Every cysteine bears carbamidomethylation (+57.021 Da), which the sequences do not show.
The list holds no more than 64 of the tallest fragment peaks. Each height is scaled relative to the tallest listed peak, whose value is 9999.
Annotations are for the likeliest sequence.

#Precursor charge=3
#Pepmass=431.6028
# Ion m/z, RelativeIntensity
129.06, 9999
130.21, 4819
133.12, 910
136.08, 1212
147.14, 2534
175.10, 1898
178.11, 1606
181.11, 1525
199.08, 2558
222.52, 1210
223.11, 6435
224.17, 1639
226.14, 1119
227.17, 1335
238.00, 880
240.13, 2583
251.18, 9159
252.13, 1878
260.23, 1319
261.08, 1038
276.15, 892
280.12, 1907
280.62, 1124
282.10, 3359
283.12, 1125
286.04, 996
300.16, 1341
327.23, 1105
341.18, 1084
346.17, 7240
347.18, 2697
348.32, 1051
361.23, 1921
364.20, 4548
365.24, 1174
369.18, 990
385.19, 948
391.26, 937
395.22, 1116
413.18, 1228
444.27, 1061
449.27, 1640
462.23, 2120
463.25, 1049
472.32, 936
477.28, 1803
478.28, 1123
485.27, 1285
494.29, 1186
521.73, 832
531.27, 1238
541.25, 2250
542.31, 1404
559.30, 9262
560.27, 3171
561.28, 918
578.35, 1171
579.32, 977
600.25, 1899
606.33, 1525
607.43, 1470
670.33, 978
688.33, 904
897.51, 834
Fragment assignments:
129.06	y1-H2O
147.14	y1
181.11	y3++
223.11	a2
251.18	b2
260.23	y2
280.12	y5++
346.17	b3-H2O
361.23	y3
364.20	b3
365.24	b3 isotope
444.27	y4-H2O
449.27	a4
462.23	y4
477.28	b4
521.73	y9++
559.30	y5
560.27	y5 isotope
578.35	y10++
606.33	b5
Possible identities: {"HLLLEKPTTLK": "99%"}
Molecular formula: C60H105N15O16; Precursor mass error: +0.2 ppm; Explained intensity: 53%; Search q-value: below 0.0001; Protein match: Oxidoreductase-like (Tery_4205, Q10X17); Residues: 93-103; Order taken from the database: none

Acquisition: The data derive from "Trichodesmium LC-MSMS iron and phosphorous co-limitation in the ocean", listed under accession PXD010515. The sample originates from Trichodesmium erythraeum IMS101. Sample details: strain: IMS101. Cleaved with trypsin. The instrument was Orbitrap Fusion. Low-resolution MS/MS; allow 0.5 m/z on fragment masses.